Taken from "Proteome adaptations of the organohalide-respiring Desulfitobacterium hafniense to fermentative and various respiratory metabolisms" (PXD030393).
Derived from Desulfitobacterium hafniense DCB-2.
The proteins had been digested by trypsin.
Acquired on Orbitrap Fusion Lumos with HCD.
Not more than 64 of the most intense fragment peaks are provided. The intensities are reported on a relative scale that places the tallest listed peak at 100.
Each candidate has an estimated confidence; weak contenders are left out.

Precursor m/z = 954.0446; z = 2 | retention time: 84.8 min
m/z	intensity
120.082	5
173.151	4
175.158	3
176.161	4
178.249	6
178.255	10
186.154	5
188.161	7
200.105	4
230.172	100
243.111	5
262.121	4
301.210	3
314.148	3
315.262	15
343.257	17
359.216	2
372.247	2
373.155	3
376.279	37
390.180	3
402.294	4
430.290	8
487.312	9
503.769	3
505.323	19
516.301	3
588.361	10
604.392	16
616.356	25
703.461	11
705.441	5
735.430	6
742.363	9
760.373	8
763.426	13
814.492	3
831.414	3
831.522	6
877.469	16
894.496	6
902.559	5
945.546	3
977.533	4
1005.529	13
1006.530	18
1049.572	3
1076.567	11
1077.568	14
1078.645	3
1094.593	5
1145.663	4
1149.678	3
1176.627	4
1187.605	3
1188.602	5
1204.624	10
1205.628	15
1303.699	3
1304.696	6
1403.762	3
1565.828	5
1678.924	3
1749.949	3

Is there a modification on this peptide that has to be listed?
Yes, it carries a TMT 6/10/11-plex tag on the N-terminus and a TMT 6/10/11-plex tag on K13.

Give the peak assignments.
y1 376.279 | y2 505.323 | y3 604.392 | y4 703.461 | y5 831.522 | y6 902.559 | b1 343.257 | b2 430.290 | b3 487.312 | b4 616.356 | b5 763.426 | b6 877.469 | b7 1005.529 | b8 1076.567 | b9 1204.624 | b10 1303.699 | y5-NH3 814.492 | y10-NH3 1403.762 | b9-NH3 1187.605 | a1 315.262 | a2 402.294 | a4 588.361 | a5 735.430 | a7 977.533 | a9 1176.627 | int QA 200.105 | int NQ 243.111 | int FN 262.121 | int NQA 314.148 | int FNQ 390.180 | F immonium 120.082 | whole tag 230.172 | b8 isotope 1077.568

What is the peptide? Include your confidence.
{"(tmt)-LSGEFNQAQVVEK(tmt)": "99%"}

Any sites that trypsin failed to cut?
No, none.